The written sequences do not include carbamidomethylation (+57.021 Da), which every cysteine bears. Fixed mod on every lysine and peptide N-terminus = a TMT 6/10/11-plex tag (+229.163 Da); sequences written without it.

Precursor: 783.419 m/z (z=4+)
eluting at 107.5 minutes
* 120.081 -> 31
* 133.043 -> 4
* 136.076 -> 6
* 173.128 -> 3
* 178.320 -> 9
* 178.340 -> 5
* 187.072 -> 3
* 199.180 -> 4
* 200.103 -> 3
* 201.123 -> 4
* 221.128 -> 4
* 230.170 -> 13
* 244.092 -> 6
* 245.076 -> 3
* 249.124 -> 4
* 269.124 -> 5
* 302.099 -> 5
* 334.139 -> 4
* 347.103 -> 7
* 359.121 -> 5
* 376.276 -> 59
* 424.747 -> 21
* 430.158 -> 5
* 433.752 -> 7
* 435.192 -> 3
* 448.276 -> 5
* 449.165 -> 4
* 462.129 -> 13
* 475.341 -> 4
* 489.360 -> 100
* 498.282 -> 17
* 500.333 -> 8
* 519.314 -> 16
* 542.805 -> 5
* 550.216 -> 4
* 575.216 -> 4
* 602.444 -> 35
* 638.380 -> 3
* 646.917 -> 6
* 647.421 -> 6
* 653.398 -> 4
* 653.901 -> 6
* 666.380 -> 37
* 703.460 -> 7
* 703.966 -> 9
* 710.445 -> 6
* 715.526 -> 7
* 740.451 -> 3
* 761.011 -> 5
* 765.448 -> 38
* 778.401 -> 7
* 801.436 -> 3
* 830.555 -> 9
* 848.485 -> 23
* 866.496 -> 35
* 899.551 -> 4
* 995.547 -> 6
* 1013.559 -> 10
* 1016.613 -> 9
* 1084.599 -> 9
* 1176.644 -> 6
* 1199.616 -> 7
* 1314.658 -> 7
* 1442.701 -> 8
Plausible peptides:
1. AFAFVTFADDQIAQSLCGEDLIIK | 99%
PTMs: only the fixed ones
Molecular formula: C137[13C]8H226N30[15N]2O42S
Calculated monoisotopic mass: 3129.6462 Da
Share of listed intensity explained: 76%
Backbone bonds with an ion: 17 of 23
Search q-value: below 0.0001
Order not shown by the fragments: A1-F2, I12-L16, G18-E19
Peak annotations:
* 489.36 = y2
* 376.28 = y1
* 765.45 = b5
* 666.38 = b4
* 602.44 = y3
* 866.50 = b6
* 120.08 = immonium F
* 848.49 = b6-H2O
* 519.31 = b3
* 462.13 = internal-CGED
* 230.17 = whole tag
* 1013.56 = b7
* 1016.61 = y7
* 830.56 = y5
* 1084.60 = b8
* 1442.70 = b11
* 1199.62 = b9
* 715.53 = y4
* 1314.66 = b10
* 347.10 = internal-CGE
* 1176.64 = y8
* 995.55 = b7-H2O
* 244.09 = internal-DQ
* 359.12 = internal-DDQ
* 302.10 = internal-ADD
* 448.28 = b2
* 430.16 = internal-ADDQ
* 449.17 = internal-FADD
* 221.13 = internal-TF-CO
* 334.14 = internal-FAD
* 249.12 = internal-TF
* 201.12 = internal-VT
* 133.04 = immonium C(cam)
* 200.10 = internal-AQ
* 187.07 = internal-AD
* 173.13 = internal-VT-CO
* 245.08 = internal-ED

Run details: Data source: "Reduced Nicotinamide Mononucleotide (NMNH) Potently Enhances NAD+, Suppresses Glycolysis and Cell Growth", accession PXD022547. The sample was prepared from Homo sapiens. Conditions of this sample: material: cultured cells. Proteins were proteolysed with trypsin. Instrument and fragmentation method: Orbitrap Fusion Lumos, HCD.